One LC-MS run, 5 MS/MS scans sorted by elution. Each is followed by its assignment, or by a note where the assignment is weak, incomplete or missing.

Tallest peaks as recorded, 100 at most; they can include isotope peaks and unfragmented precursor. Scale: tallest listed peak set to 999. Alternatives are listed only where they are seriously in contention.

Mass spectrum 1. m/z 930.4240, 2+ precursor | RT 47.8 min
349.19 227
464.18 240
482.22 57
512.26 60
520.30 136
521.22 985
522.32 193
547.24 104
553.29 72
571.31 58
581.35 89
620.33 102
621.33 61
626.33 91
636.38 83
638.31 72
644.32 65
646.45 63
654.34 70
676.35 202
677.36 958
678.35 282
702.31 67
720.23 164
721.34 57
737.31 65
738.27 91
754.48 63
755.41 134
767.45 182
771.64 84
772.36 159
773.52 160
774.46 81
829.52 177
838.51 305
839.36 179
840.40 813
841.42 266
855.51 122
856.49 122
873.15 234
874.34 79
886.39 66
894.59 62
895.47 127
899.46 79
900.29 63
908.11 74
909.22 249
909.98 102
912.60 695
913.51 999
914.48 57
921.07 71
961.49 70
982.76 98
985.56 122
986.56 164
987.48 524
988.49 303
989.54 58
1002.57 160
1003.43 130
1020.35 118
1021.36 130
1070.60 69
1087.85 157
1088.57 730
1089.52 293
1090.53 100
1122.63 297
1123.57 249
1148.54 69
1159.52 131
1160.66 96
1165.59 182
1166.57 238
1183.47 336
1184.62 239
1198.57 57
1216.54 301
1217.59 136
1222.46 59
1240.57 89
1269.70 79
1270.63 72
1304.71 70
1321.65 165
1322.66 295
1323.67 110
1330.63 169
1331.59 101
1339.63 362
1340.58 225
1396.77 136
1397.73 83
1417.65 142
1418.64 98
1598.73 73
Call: AIEESNGATFYGVGN[+0.9840]SSR
Assignment confidence: highly likely, 95%
Alternative assignments: none close
Modifications: deamidation on N15
Mass error: +0.1 ppm
Backbone bonds with an ion: 14 of 17
Assignments:
- 349.19: y3
- 464.18: y4
- 512.26: b5-18
- 521.22: y5
- 522.32: y5 isotope
- 571.31: y11-18^2+
- 620.33: y6
- 626.33: b6-18
- 644.32: b6
- 677.36: y7
- 678.35: y7 isotope
- 754.48: b8-18
- 755.41: b8-17
- 772.36: b8
- 838.51: y16^2+
- 840.40: y8
- 841.42: y8 isotope
- 987.48: y9
- 988.49: y9 isotope
- 1020.35: b10
- 1070.60: y10-18
- 1088.57: y10
- 1089.52: y10 isotope
- 1159.52: y11
- 1160.66: y11 isotope
- 1165.59: b11-18
- 1166.57: b11-17
- 1183.47: b11
- 1184.62: b11 isotope
- 1198.57: y12-18
- 1216.54: y12
- 1217.59: y12 isotope
- 1222.46: b12-18
- 1240.57: b12
- 1321.65: b13-18
- 1322.66: b13-17
- 1323.67: b13-17 isotope
- 1330.63: y13
- 1331.59: y13 isotope
- 1339.63: b13
- 1340.58: b13 isotope
- 1396.77: b14
- 1397.73: b14 isotope
- 1417.65: y14
- 1418.64: y14 isotope
- 1598.73: b16

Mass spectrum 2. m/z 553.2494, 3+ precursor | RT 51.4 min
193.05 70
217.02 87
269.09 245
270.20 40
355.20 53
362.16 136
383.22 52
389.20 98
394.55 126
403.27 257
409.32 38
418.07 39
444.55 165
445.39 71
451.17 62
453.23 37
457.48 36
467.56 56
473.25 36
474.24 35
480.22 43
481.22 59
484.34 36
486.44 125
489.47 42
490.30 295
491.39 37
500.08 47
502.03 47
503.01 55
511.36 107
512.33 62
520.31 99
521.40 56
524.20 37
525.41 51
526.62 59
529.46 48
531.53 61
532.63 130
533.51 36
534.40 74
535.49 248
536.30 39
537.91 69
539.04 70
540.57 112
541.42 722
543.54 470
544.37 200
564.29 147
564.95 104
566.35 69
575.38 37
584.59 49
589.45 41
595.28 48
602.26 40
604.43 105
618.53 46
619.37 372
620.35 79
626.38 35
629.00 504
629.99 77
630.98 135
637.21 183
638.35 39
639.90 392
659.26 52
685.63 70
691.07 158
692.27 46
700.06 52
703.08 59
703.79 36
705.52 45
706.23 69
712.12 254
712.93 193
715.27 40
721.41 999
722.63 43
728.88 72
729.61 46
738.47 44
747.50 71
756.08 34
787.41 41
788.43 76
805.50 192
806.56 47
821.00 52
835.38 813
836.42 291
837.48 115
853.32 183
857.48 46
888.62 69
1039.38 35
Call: DTYADASEWETK[+43.0058]AK
Assignment confidence: more likely than not, 80%
Alternative assignments: DTYADASEWETKAK[+43.0058] (less likely, 5%)
The fragments leave the site open.
Assignments, taking the likeliest candidate:
- 217.02: b2
- 362.16: b3-18
- 389.20: y3
- 403.27: y6^2+ or y10^3+
- 451.17: b4
- 473.25: y4-17
- 490.30: y4
- 491.39: y4 isotope
- 511.36: y8^2+ or b9-18^2+
- 520.31: b9^2+
- 604.43: y10^2+
- 619.37: y5
- 620.35: y5 isotope
- 630.98: y11-18^2+
- 637.21: b6
- 638.35: b6 isotope
- 639.90: y11^2+
- 721.41: y12^2+
- 787.41: y6-18
- 788.43: y6-17
- 805.50: y6
- 806.56: y6 isotope
- 853.32: b8
- 1039.38: b9

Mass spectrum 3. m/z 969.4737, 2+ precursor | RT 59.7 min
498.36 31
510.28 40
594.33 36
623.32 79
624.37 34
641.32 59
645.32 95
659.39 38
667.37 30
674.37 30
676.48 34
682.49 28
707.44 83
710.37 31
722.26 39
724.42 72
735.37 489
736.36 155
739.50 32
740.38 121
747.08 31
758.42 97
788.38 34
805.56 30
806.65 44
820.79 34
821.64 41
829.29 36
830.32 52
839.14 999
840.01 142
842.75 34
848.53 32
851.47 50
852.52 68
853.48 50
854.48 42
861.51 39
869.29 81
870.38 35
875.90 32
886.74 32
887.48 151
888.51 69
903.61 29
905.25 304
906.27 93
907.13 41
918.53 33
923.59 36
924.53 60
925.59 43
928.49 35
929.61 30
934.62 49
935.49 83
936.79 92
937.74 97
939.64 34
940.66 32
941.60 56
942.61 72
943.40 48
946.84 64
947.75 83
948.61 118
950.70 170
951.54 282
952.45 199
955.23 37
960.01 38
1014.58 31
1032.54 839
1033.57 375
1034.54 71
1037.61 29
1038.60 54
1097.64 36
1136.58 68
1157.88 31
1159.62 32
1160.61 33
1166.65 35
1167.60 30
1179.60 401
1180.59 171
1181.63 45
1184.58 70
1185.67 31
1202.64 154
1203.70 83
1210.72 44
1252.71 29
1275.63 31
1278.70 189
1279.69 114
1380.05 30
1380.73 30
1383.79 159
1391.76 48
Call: EMPSTLVM[+15.9949]PSIPEGSFAK as its M+1 isotope
Assignment confidence: almost certain, 99%
Alternative assignments: none close
Modifications: oxidation on M8
Backbone bonds with an ion: 8 of 17
Assignments:
- 641.32: b6-18
- 659.39: b6
- 735.37: y7
- 736.36: y7 isotope
- 740.38: b7-18
- 758.42: b7
- 839.14: y16^2+
- 848.53: y8
- 887.48: b8-18
- 888.51: b8-18 isotope
- 905.25: b8
- 906.27: b8 isotope
- 918.53: y9-17
- 935.49: y9
- 1014.58: y10-18
- 1032.54: y10
- 1033.57: y10 isotope
- 1179.60: y11
- 1180.59: y11 isotope
- 1184.58: b11-18
- 1185.67: b11-18 isotope
- 1202.64: b11
- 1203.70: b11 isotope
- 1278.70: y12
- 1279.69: y12 isotope
- 1391.76: y13

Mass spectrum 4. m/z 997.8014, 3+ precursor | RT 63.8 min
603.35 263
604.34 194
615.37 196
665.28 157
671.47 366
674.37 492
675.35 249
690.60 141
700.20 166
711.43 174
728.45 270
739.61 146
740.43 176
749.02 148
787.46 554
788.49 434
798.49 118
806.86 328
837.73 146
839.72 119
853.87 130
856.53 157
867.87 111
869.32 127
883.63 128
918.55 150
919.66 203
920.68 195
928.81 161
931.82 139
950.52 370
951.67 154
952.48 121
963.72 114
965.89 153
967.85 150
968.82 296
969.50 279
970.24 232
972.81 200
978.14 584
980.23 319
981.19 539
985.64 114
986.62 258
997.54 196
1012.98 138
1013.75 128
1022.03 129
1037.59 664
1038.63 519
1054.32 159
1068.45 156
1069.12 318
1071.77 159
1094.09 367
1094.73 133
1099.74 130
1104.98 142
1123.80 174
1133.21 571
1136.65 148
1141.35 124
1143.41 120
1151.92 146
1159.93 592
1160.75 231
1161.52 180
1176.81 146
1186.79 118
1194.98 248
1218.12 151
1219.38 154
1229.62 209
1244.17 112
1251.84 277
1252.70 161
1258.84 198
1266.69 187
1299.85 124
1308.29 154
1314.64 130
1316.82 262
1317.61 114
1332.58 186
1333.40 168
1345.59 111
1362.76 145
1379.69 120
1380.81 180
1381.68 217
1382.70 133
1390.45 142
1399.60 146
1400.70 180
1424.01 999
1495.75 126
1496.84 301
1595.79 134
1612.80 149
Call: NVNN[+0.9840]DAVQNSGDGLNVQDVSYIANENVK
Assignment confidence: less likely, 30%
Alternative assignments: NVN[+0.9840]NDAVQNSGDGLNVQDVSYIANENVK (less likely, 25%); N[+0.9840]VNNDAVQNSGDGLNVQDVSYIANENVK (less likely, 20%); NVNNDAVQ[+0.9840]NSGDGLNVQDVSYIANENVK (less likely, 10%)
The fragments leave the site open.
Assignments, taking the likeliest candidate:
- 603.35: y5
- 674.37: y6
- 675.35: y6 isotope
- 728.45: b7
- 787.46: y7
- 806.86: b16^2+
- 950.52: y8
- 951.67: y8 isotope
- 978.14: b19^2+
- 1037.59: y9
- 1038.63: y9 isotope
- 1068.45: y20^2+
- 1094.09: b21-18^2+
- 1136.65: y10
- 1159.93: b22^2+
- 1229.62: b12
- 1316.82: b25^2+
- 1332.58: y25^2+
- 1379.69: y12
- 1399.60: b14
- 1612.80: b16

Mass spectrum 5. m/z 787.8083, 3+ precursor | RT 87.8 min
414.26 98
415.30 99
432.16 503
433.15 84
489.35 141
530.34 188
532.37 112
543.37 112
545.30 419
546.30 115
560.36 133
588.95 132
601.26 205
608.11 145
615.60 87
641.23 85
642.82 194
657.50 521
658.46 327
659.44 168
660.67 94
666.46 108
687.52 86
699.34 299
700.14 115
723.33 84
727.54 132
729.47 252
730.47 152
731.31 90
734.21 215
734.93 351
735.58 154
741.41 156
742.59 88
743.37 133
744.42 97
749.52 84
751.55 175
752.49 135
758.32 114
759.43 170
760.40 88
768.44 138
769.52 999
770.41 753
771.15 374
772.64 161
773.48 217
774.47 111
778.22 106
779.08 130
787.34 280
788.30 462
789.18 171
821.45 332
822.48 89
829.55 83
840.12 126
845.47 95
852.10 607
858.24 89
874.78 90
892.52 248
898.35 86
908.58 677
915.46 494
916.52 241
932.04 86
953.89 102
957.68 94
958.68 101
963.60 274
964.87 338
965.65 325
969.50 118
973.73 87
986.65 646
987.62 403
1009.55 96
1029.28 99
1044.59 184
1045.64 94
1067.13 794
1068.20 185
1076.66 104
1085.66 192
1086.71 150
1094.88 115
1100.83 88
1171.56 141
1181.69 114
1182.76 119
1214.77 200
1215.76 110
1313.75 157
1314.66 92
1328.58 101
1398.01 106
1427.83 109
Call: TAGIAFLITVLAILAAYLLQER as its M+1 isotope
Assignment confidence: almost certain, 99%
Alternative assignments: none close
Modifications: none
Backbone bonds with an ion: 12 of 21
Assignments:
- 414.26: b5
- 432.16: y3
- 433.15: y3 isotope
- 545.30: y4
- 546.30: y4 isotope
- 642.82: b13^2+
- 687.52: y12^2+
- 734.93: b15^2+
- 769.52: b8-18
- 821.45: y6
- 822.48: y6 isotope
- 852.10: b17^2+
- 892.52: y7
- 908.58: b18^2+
- 963.60: y8
- 1009.55: y18^2+
- 1029.28: b20^2+
- 1076.66: y9
- 1094.88: y20^2+

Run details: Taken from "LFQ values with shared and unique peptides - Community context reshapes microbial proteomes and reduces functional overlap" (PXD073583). Sample conditions: medium: YCFA medium. Protease for the digest: trypsin. The fragmentation method was CID. Fragment tolerance: 0.5 m/z.